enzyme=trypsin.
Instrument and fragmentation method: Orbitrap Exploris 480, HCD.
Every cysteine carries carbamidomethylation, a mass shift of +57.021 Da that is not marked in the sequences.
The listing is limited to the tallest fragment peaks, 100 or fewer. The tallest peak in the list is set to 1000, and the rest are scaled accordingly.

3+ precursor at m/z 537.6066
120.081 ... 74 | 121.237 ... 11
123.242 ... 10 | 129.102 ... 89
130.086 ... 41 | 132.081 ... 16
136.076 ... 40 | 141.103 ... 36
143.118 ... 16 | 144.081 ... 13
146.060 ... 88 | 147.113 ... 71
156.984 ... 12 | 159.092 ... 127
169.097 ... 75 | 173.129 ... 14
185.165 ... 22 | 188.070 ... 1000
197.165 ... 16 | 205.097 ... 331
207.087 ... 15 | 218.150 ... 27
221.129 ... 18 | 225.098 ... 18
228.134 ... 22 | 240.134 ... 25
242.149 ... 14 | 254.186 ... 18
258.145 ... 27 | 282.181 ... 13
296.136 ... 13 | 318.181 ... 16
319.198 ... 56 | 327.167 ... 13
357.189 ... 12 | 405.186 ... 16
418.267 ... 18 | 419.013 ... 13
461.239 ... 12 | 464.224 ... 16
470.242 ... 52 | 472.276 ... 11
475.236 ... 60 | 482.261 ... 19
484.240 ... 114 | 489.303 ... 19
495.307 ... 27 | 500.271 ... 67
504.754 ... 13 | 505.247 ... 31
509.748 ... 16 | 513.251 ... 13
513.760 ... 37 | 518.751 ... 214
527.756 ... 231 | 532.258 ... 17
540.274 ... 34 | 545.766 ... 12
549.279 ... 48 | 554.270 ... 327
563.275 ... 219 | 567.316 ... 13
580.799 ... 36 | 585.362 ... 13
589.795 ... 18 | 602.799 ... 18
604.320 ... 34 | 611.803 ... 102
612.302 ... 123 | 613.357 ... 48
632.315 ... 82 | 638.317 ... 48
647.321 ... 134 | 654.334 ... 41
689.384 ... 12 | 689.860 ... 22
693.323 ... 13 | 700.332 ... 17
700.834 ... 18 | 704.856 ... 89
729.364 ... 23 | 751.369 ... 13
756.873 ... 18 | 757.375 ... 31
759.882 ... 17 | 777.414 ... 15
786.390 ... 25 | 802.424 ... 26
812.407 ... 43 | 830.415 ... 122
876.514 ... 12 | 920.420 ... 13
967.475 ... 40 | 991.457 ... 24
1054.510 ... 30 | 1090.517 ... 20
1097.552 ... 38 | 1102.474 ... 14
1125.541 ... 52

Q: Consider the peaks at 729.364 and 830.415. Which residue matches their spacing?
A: gap=101.051; residue=threonine (T); residue mass=101.048

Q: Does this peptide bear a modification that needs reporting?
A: No modification to report.

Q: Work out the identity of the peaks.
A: F immonium (120.081); internal-AP-CO (141.103); W immonium (159.092); internal-AP (169.097); y1 (205.097); internal-HS-H2O (207.087); internal-HS (225.098); internal-APA (240.134); internal-PAI (282.181); internal-HSA (296.136); y2 (318.181); internal-SAPA (327.167); b3 (357.189); b9-H2O(2+) (475.236); b9(2+) (484.240); b10-H2O(2+) (518.751); b10(2+) (527.756); b11-H2O(2+) (554.270); b11(2+) (563.275); b12-H2O(2+) (602.799); a6 (604.320); b12(2+) (611.803); b12(2+) iso1 (612.302); b6 (632.315); b13-H2O(2+) (638.317); b13(2+) (647.321); b7 (729.364); a8 (802.424); b8-H2O (812.407); b8 (830.415); b9 (967.475); b10 (1054.510); a11 (1097.552); b11 (1125.541)

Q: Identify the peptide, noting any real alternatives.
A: AREAGFPTHSAPAIW
Est. probability: 99%

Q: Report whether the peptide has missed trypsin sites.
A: Missed after R2; count 1.

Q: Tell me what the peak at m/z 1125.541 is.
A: Peak at m/z 1125.541, assigned b11: the first 11 residues (AREAGFPTHSA), charge 1+.